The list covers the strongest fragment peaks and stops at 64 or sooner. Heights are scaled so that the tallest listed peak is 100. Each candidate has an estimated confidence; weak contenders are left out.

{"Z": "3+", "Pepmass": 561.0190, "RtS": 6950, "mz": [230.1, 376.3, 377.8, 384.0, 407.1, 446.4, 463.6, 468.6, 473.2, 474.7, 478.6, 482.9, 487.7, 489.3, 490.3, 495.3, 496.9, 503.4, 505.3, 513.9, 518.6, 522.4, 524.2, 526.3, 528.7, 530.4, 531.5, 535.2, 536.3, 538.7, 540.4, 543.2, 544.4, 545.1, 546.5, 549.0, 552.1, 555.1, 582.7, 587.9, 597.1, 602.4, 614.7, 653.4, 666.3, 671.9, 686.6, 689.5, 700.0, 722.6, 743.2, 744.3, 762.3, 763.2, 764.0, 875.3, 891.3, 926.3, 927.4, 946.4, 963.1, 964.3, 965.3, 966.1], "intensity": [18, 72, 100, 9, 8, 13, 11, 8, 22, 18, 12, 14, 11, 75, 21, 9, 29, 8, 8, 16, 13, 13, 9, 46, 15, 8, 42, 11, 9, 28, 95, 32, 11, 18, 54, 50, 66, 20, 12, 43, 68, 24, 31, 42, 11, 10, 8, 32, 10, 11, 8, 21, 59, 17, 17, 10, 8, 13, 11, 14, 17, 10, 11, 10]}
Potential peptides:
* [TMT6plex]-RIAFSSTSLLK[TMT6plex] 99%
Formula: C71[13C]8H135N17[15N]2O20
Calculated mass: 1680.0340 Da
Error: +0.7 ppm
Intensity explained: 38%
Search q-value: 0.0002
Organism: Homo sapiens
Observed mass: 1680.035 Da
Order not fixed by the main ion series: R1-F4
Interpreted peaks:
376.3 → y1
446.4 → b6^2
482.9 → y7^2
489.3 → y2
490.3 → y2 13C
496.9 → b7^2
531.5 → b8-H2O^2
540.4 → b8^2
555.1 → precursor-H2O^3
587.9 → b9-H2O^2
597.1 → b9^2
602.4 → y3
653.4 → b10^2
689.5 → y4

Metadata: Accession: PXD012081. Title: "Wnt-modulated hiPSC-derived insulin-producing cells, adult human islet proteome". The sample is from Homo sapiens. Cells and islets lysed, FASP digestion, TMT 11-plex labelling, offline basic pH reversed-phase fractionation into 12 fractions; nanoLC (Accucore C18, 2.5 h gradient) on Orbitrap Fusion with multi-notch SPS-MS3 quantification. Sample conditions: run type: fraction series; material: hiPSC-derived pancreatic endocrine cells and adult pancreatic islets (mixed in TMT pool); extract: basic pH reversed-phase peptide fraction. Digestion was done with trypsin. Note that the data were acquired on Orbitrap Fusion with CID fragmentation. Fragment masses are of low resolution, good to about 0.5 m/z.